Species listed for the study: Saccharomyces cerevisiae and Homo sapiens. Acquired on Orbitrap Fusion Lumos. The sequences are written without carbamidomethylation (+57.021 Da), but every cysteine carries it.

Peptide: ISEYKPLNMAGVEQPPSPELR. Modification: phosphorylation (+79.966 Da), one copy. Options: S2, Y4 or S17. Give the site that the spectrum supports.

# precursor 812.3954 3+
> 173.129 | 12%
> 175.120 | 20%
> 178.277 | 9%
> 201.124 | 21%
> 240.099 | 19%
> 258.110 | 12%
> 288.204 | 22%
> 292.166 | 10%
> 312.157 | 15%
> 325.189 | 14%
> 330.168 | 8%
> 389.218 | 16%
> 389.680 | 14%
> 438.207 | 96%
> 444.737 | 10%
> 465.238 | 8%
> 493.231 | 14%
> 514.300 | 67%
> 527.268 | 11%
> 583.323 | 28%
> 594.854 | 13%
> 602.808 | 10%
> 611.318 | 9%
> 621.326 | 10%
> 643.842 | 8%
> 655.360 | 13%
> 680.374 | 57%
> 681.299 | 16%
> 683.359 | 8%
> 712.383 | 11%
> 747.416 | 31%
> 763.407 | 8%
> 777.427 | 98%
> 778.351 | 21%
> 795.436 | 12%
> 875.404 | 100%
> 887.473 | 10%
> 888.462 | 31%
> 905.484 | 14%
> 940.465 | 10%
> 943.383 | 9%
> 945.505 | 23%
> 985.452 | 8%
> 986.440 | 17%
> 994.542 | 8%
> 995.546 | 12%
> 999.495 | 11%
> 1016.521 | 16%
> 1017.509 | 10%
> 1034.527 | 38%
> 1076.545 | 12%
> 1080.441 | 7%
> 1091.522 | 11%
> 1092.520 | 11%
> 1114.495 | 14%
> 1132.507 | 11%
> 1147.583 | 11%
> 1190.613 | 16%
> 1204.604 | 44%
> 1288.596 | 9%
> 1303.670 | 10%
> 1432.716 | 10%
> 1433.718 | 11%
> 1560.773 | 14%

y7++ at 438.207, y7 at 875.404 and b11 at 1204.604 will fit S17 but will not fit Y4. Checked against y7++ at 438.207, y7 at 875.404 and b11 at 1204.604: S17 fits, no fit for S2. The modification is assigned to S17: ISEYKPLNMAGVEQPPS[+79.9663]PELR.

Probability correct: 0.99
Peak labels: y1 (175.120), y2 (288.204), y4 (514.300), y5 (681.299), y6 (778.351), y6++ (389.680), y7 (875.404), y7++ (438.207), y9 (1132.507), y11 (1288.596), b2 (201.124), b3 (330.168), b4 (493.231), b5 (621.326), b8 (945.505), b9 (1076.545), b10 (1147.583), b11 (1204.604), b11++ (602.808), b12 (1303.670), b13 (1432.716), b14 (1560.773), y5-H3PO4 (583.323), y5-H3PO4++ (292.166), y6-H3PO4 (680.374), y7-H3PO4 (777.427), y7-H3PO4++ (389.218), y8-H3PO4 (905.484), y8-H2O (985.452), y8-NH3 (986.440), y9-H3PO4 (1034.527), y9-H2O (1114.495), y11-H3PO4 (1190.613), b3-H2O (312.157), a2 (173.129), a4 (465.238), int(EQ-H2O) (240.099), int(EQ) (258.110), int(PLN) (325.189), int(PLNMA) (527.268), b13 isotope (1433.718)